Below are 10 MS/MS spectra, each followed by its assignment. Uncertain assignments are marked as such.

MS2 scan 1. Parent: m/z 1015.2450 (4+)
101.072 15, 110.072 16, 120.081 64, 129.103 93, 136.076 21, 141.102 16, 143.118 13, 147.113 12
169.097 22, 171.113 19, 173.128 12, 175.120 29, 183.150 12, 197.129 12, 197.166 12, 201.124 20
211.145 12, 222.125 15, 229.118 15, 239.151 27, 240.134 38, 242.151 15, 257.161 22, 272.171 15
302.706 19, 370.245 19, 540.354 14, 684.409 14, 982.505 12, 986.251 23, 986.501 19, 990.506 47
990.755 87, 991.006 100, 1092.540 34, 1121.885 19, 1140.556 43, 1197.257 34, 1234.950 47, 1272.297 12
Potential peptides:
- KQLGLGSPGSESMSRPGSVAPVVNEQSRPPPAASGTS[Phospho]NSR as its M+1 isotope (15%)
- KQLGLGSPGSESMSRPGSVAPVVNEQSRPPPAASGTSNS[Phospho]R as its M+1 isotope (15%)
- KQLGLGSPGSESMSRPGSVAPVVNEQSRPPPAAS[Phospho]GTSNSR as its M+1 isotope (15%)
- KQLGLGSPGSESMSRPGSVAPVVNEQSRPPPAASGT[Phospho]SNSR as its M+1 isotope (10%)
Localization is not certain.
Ions assigned, taking the likeliest candidate: 991.006 = parent-H3PO4++++ 13C2; 990.755 = parent-H3PO4++++ 13C; 120.081 = b2-H2O++; 990.506 = parent-H3PO4++++; 240.134 = b2-NH3+; 175.120 = y1+; 239.151 = b2-H2O+; 257.161 = b2+; 370.245 = b3+; 101.072 = immonium Q; 540.354 = b5+; 684.409 = b7+

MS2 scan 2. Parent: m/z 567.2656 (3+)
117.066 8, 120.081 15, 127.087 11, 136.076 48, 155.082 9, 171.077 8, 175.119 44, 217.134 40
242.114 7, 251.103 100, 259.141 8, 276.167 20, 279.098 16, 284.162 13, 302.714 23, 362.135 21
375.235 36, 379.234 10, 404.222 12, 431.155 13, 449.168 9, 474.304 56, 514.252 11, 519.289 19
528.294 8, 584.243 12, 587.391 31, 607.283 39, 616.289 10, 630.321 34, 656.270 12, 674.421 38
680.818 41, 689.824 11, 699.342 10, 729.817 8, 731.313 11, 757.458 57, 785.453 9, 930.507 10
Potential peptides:
- AST[Phospho]PSSAPTASSAARTR as its M+1 isotope (20%)
- AS[Phospho]TPSSAPTASSAARTR as its M+1 isotope (10%)
- ASTPSS[Phospho]APTASSAARTR as its M+1 isotope (5%)
Localization is not certain.
Ions assigned, taking the likeliest candidate: 175.119 = y1+; 276.167 = y2+; 259.141 = y2-NH3+; 242.114 = b3-H3PO4+

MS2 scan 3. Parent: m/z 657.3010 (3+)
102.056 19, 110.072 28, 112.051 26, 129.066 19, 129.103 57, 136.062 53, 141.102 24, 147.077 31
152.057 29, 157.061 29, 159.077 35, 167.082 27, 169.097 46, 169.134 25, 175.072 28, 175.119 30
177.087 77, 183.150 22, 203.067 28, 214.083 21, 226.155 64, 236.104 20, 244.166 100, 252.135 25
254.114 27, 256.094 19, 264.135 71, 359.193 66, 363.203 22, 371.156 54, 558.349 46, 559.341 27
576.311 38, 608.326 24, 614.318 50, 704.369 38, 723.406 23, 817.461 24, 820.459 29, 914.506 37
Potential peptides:
- SDSSAPAT[Phospho]PPPAPVPSADPK as its M+1 isotope (45%)
- SDSS[Phospho]APATPPPAPVPSADPK as its M+1 isotope (10%)
- SDS[Phospho]SAPATPPPAPVPSADPK as its M+1 isotope (5%)
Localization is not certain.
Ions assigned, taking the likeliest candidate: 244.166 = y2+; 359.193 = y3+; 226.155 = y2-H2O+; 129.103 = y1-H2O+; 614.318 = y6+; 203.067 = b2+; 175.072 = a2+

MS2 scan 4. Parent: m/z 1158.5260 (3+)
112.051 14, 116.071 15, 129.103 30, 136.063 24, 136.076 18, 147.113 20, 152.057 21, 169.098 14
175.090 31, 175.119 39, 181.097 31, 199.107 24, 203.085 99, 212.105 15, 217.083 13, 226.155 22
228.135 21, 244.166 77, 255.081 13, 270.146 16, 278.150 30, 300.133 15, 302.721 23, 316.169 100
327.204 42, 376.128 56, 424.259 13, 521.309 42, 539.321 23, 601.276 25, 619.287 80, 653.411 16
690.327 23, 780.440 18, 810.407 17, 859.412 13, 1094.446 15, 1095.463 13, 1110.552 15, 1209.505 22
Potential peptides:
- MAILN[Deamidated]NAS[Phospho]GSVDASPSVSRASTEEVEVAPPT[Phospho]PK as its M+1 isotope (20%)
- MAILNN[Deamidated]AS[Phospho]GSVDASPSVSRASTEEVEVAPPT[Phospho]PK as its M+1 isotope (15%)
- MAILNNASGSVDAS[Phospho]PSVSRASTEEVEVAPPT[Phospho]PK as its M+2 isotope (15%)
- MAILNNAS[Phospho]GSVDASPSVSRASTEEVEVAPPT[Phospho]PK as its M+2 isotope (5%)
Ions assigned, taking the likeliest candidate: 316.169 = b3+; 203.085 = b2+; 619.287 = y5+; 244.166 = y2+; 376.128 = internal-PPT[Phospho]; 327.204 = y3-H3PO4+; 521.309 = y5-H3PO4+; 175.090 = a2+; 129.103 = y1-H2O+; 601.276 = y5-H2O+; 690.327 = y6+; 226.155 = y2-H2O+; 147.113 = y1+; 169.098 = internal-AP; 424.259 = y4-H3PO4+

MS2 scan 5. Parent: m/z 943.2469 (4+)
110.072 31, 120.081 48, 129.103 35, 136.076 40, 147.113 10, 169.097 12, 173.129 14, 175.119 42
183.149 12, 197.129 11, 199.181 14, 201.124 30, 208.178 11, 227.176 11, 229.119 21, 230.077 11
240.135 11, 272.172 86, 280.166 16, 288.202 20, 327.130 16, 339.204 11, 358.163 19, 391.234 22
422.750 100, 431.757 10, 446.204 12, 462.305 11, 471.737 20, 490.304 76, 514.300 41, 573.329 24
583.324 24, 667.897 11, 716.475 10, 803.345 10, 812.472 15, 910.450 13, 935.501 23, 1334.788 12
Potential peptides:
- LLPPPVVPSFNLEDSILSDNSTPLQAITKS[Phospho]PELR as its M+2 isotope (60%)
Ions assigned: 490.304 = internal-PPPVV; 120.081 = immonium F; 175.119 = y1+; 514.300 = y4+; 583.324 = y5-H3PO4+; 391.234 = internal-PPPV; 288.202 = y2+; 358.163 = internal-LED; 812.472 = y7-H3PO4+; 199.181 = a2+; 910.450 = y7+; 1334.788 = y12-H3PO4+; 446.204 = internal-PSFN; 339.204 = internal-PLQ; 227.176 = b2+; 667.897 = y12-H3PO4++; 716.475 = b7+

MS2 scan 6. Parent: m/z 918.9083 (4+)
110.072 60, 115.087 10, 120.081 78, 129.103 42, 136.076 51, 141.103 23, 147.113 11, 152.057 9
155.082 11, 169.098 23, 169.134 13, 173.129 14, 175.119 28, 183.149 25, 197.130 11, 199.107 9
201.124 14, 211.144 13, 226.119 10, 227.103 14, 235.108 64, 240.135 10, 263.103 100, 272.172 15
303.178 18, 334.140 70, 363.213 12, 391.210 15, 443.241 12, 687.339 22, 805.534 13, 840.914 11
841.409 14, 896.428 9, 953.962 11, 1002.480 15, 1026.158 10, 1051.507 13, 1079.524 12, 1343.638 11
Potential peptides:
- DFAYPVGHPMHYGPPPEPSRPPSGMTT[Phospho]PASEQR as its M+2 isotope (40%)
- DFAYPVGHPMHYGPPPEPS[Phospho]RPPSGMTTPASEQR as its M+2 isotope (20%)
- DFAYPVGHPMHYGPPPEPSRPPSGMT[Phospho]TPASEQR as its M+2 isotope (15%)
- DFAYPVGHPMHYGPPPEPSRPPS[Phospho]GMTTPASEQR as its M+2 isotope (15%)
Localization is not certain.
Ions assigned, taking the likeliest candidate: 263.103 = b2+; 120.081 = immonium F; 334.140 = b3+; 235.108 = a2+; 110.072 = immonium H; 136.076 = immonium Y; 175.119 = y1+; 169.098 = internal-PA; 141.103 = internal-PA-CO; 687.339 = y6+; 303.178 = y2+; 391.210 = internal-PVGH; 841.409 = y16-H3PO4++ 13C; 227.103 = internal-PE; 169.134 = internal-PV-CO; 1079.524 = y21-H3PO4++; 1343.638 = y25-H3PO4++; 155.082 = internal-GP; 197.130 = internal-PV; 840.914 = y16-H3PO4++; 953.962 = y18-H3PO4++; 199.107 = internal-PE-CO

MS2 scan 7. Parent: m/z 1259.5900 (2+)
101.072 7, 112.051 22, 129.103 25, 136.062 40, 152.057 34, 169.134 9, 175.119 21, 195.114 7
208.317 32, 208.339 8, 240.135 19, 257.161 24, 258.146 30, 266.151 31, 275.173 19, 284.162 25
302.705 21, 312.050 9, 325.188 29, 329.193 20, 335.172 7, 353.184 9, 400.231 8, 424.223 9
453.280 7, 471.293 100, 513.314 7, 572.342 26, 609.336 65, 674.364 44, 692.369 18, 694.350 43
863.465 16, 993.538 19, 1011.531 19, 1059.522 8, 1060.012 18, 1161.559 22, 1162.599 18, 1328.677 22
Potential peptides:
- TS[Phospho]LPPASAGKTPS[Phospho]PTTYQTPVQK as its M+1 isotope (40%)
- TSLPPASAGKT[Phospho]PS[Phospho]PTTYQTPVQK as its M+1 isotope (20%)
- T[Phospho]SLPPASAGKTPS[Phospho]PTTYQTPVQK as its M+1 isotope (20%)
Localization is not certain.
Ions assigned, taking the likeliest candidate: 471.293 = y4+; 266.151 = internal-PPA; 258.146 = y2-NH3+; 325.188 = internal-PVQ; 572.342 = y5+; 129.103 = y1-H2O+; 284.162 = b3-H3PO4+; 257.161 = y2-H2O+; 1328.677 = y12-H3PO4+; 275.173 = y2+; 993.538 = b11-H3PO4+; 1162.599 = y10+; 1060.012 = y20-NH3++; 863.465 = y7+; 424.223 = internal-PPASA; 353.184 = internal-PPAS; 1059.522 = y20-H2O++; 453.280 = y4-H2O+; 101.072 = immonium Q

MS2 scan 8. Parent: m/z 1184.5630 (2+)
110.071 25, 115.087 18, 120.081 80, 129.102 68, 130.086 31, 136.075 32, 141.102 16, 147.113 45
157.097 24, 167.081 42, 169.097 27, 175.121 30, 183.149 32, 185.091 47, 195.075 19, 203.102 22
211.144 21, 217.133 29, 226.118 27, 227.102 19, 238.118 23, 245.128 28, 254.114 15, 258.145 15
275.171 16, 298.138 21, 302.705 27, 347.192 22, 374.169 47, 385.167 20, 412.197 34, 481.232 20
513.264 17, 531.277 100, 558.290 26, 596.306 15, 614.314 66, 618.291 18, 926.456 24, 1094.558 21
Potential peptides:
- TTGNPFETTLIGHSAKT[Phospho]PSAEK as its M+1 isotope (85%)
Ions assigned: 531.277 = y5+; 120.081 = immonium F; 129.102 = y1-H2O+; 614.314 = y6-H3PO4+; 374.169 = b4+; 185.091 = b2-H2O+; 147.113 = y1+; 130.086 = y1-NH3+; 217.133 = internal-PF-CO; 245.128 = internal-PF; 110.071 = immonium H; 203.102 = b2+; 347.192 = y3+; 1094.558 = y11-H3PO4+; 618.291 = b6+; 513.264 = y5-H2O+; 258.145 = y2-H2O+

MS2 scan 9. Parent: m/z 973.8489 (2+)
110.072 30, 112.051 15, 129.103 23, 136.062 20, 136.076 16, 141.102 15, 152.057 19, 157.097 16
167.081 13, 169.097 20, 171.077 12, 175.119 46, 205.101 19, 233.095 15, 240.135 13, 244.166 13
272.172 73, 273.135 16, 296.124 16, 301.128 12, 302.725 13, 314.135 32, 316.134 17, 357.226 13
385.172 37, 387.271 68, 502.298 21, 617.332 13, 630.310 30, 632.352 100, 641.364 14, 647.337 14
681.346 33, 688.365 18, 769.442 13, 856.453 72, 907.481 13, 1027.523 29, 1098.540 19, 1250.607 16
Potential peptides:
- TMT[Phospho]S[Phospho]ST[Phospho]AGNPAADDLRV (30%)
- TMT[Phospho]S[Phospho]S[Phospho]TAGNPAADDLRV (25%)
- TMT[Phospho]SS[Phospho]T[Phospho]AGNPAADDLRV (25%)
- TMTS[Phospho]S[Phospho]T[Phospho]AGNPAADDLRV (10%)
Localization is not certain.
Ions assigned, taking the likeliest candidate: 856.453 = y8+; 387.271 = y3+; 1027.523 = y10+; 502.298 = y4+; 1098.540 = y11+; 205.101 = a2+; 688.365 = y6+; 316.134 = b3-H3PO4+; 233.095 = b2+; 617.332 = y5+; 240.135 = internal-PAA

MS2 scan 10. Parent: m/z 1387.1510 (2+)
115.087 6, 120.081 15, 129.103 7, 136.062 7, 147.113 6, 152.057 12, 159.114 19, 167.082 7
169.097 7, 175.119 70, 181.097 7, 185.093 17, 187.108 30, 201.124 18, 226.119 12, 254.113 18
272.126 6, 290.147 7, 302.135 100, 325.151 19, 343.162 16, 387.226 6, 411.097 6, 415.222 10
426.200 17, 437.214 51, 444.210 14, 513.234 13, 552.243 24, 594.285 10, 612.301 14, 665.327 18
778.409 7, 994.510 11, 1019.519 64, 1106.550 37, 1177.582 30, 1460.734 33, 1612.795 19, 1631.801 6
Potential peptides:
- SVDLPSSATSVTS[Phospho]PSVASPGSILDFDR as its M+1 isotope (50%)
- SVDLPS[Phospho]SATSVTSPSVASPGSILDFDR as its M+1 isotope (10%)
- SVDLPSSATS[Phospho]VTSPSVASPGSILDFDR as its M+1 isotope (10%)
- SVDLPSS[Phospho]ATSVTSPSVASPGSILDFDR as its M+1 isotope (10%)
Localization is not certain.
Ions assigned, taking the likeliest candidate: 302.135 = b3+; 175.119 = y1+; 1019.519 = y9+; 437.214 = y3+; 1106.550 = y10+; 1460.734 = y14+; 187.108 = b2+; 1177.582 = y11+; 552.243 = y4+; 159.114 = a2+; 201.124 = internal-VT; 665.327 = y5+; 254.113 = internal-PSS-H2O; 185.093 = internal-PS; 343.162 = internal-PSSA; 120.081 = immonium F; 444.210 = internal-PSSAT; 415.222 = b4+; 778.409 = y6+; 169.097 = b2-H2O+; 290.147 = y2+; 167.082 = internal-PS-H2O; 387.226 = a4+; 272.126 = internal-PSS

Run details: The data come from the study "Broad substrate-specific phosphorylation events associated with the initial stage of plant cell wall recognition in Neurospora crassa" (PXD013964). The analysed material came from Neurospora crassa. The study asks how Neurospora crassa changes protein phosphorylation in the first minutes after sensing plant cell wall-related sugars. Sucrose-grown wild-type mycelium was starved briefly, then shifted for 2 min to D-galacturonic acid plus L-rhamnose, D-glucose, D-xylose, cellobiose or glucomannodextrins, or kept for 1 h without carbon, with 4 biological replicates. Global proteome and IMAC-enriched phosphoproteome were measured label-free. Digestion protease: trypsin. For these measurements the instrument was Q Exactive.